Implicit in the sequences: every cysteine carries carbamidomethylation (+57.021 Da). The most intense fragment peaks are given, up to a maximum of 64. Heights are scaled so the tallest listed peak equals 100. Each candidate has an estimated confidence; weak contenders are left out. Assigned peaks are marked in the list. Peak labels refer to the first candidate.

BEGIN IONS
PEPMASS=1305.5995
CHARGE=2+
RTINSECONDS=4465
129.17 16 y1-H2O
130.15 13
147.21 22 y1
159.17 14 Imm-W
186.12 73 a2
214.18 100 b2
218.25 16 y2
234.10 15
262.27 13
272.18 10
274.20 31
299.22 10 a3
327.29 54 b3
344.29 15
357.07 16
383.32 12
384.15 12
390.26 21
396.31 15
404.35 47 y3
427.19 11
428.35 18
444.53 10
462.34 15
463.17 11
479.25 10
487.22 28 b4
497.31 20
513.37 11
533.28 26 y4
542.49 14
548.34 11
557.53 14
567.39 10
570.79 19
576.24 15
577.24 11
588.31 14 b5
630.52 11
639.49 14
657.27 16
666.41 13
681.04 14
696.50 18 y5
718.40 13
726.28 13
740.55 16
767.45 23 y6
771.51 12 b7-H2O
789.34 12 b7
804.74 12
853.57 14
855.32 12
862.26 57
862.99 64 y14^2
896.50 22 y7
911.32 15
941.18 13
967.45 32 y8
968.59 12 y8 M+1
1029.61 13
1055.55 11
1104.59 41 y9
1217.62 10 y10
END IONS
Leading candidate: NVLCTSNPYESQLHAEAYEWAK
Conf.: near certain, 99%
Precursor error: -0.5 ppm
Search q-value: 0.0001
Order not shown by the fragments: N1-V2, S6-N7, Y9-Q12

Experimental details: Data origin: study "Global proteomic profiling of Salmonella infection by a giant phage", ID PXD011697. Sample source (organism): Salmonella phage SPN3US. Conditions of this sample: material: cells; medium: M9CA medium with glucose. The digesting enzyme was trypsin. The instrument used was Orbitrap Fusion Lumos. Fragment tolerance: 0.5 m/z.